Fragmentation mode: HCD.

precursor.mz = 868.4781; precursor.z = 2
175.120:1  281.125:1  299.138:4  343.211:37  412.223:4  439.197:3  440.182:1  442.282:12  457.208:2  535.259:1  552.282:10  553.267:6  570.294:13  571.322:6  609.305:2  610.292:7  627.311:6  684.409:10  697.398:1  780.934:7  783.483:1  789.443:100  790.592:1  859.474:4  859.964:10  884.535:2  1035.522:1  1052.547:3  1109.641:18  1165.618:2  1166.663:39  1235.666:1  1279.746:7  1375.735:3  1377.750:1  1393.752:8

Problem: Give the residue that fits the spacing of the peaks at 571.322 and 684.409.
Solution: Gap of 113.087 observed, consistent with residue mass 113.084 for leucine or isoleucine (L/I).

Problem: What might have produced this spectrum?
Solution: SAPSNLGPQTVLEVPAR, secure, 99%

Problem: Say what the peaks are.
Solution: 175.12 (y1), 281.13 (internal-PSN-H2O), 299.14 (internal-PSN), 343.21 (y3), 412.22 (internal-PSNL), 439.20 (b5-H2O), 440.18 (b5-NH3), 442.28 (y4), 457.21 (b5), 552.28 (b6-H2O), 553.27 (b6-NH3), 570.29 (b6), 571.32 (y5), 609.31 (b7-H2O), 610.29 (b7-NH3), 627.31 (b7), 684.41 (y6), 697.40 (y13++), 780.93 (y15-NH3++), 783.48 (y7), 789.44 (y15++), 859.47 (p-H2O++), 859.96 (p-NH3++), 884.54 (y8), 1035.52 (b11-NH3), 1052.55 (b11), 1109.64 (y10), 1165.62 (b12), 1166.66 (y11), 1279.75 (y12), 1375.74 (b14-H2O), 1393.75 (b14)